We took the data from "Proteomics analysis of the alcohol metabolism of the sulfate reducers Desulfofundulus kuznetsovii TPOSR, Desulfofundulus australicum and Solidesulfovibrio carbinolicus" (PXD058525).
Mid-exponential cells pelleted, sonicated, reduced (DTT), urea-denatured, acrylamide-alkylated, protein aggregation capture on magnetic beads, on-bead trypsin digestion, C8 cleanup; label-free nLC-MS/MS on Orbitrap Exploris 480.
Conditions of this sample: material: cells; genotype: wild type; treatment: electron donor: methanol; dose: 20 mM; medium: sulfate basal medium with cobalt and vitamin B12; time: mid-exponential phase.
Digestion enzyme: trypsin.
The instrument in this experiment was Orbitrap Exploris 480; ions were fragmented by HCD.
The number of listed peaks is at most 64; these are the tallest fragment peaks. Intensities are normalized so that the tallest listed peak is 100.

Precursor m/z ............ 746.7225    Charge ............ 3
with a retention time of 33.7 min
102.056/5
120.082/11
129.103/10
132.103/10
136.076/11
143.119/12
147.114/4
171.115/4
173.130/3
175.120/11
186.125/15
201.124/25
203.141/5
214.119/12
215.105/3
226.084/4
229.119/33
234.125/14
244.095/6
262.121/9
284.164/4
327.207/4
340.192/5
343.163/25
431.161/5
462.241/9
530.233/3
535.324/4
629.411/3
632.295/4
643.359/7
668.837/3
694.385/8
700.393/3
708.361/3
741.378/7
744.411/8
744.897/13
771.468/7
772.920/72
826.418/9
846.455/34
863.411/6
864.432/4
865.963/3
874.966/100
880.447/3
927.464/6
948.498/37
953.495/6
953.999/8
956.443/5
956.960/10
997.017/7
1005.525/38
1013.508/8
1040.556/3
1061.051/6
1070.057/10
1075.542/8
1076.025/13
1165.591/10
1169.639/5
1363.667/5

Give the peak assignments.
102.056 is Imm-E | 120.082 is Imm-F | 175.120 is y1 | 201.124 is a2 | 226.084 is internal-EN-H2O | 229.119 is b2 | 234.125 is internal-NF-CO | 244.095 is internal-EN | 262.121 is internal-NF | 343.163 is b3 | 530.233 is b5-NH3 | 535.324 is y10^2 | 643.359 is y12^2 | 744.411 is y14^2 | 771.468 is y7 | 772.920 is y15^2 | 846.455 is y16^2 | 865.963 is y17-H2O^2 | 874.966 is y17^2 | 948.498 is y18^2 | 997.017 is y19-NH3^2 | 1005.525 is y19^2 | 1061.051 is y20-H2O^2 | 1070.057 is y20^2

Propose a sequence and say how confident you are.
VENFGFGTTSEAARPALMALR - 99%

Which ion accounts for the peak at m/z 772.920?
The peak at m/z 772.920 is assigned to y15^2, which represents the last 15 residues (GTTSEAARPALMALR), charge 2+.

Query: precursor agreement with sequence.
Referenced to the computed m/z of 746.7160, the error is +8.7 ppm.

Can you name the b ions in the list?
b2 and b3.

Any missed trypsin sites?
Missed sites: 0.